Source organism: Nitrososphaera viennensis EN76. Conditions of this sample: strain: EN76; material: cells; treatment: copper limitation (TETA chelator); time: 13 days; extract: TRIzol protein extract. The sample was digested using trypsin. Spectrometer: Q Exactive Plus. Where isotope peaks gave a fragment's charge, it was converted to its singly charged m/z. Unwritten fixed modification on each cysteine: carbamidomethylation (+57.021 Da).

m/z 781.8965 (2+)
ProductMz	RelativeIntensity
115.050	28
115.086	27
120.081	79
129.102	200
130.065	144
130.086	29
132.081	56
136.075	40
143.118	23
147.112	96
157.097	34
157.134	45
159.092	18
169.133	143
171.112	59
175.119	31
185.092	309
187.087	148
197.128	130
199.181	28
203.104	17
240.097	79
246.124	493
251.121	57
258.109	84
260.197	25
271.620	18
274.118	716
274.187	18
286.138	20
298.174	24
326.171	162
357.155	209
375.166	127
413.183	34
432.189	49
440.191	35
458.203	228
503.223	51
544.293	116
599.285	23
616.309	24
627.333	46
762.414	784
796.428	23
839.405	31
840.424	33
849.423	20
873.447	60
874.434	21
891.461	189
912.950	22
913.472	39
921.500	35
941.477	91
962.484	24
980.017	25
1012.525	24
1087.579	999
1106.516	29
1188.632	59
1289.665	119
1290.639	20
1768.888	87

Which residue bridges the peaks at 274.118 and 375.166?
The spacing of 101.048 matches threonine (T), whose residue mass is 101.048.

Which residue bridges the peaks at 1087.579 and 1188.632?
The distance between the peaks is 101.053, which fits the residue mass of threonine (T), 101.048.

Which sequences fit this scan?
SWTTPVEPGNYAIK - almost certain, 99%

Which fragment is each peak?
y10 (1087.579), y7 (762.414), b2 (274.118), a2 (246.124), internal TT-H2O (185.092), b4-H2O (458.203), b3-H2O (357.155), y1-H2O (129.102), y8 (891.461), internal PVE (326.171), internal PV-CO (169.133), internal PV (197.128), b3 (375.166), y12 (1289.665), y10²⁺ (544.293), y1 (147.112), y8-H2O (873.447), y11 (1188.632), internal PGNYA (503.223), internal PGNY (432.189), imm Y (136.075), y1-NH3 (130.086), y2 (260.197), internal PGNYAI (616.309), internal TPV (298.174), y8-NH3 (874.434), imm W (159.092), internal TT (203.104)

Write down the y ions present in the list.
y1, y2, y7, y8, y10, y11 and y12.

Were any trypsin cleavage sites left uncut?
No missed cleavages.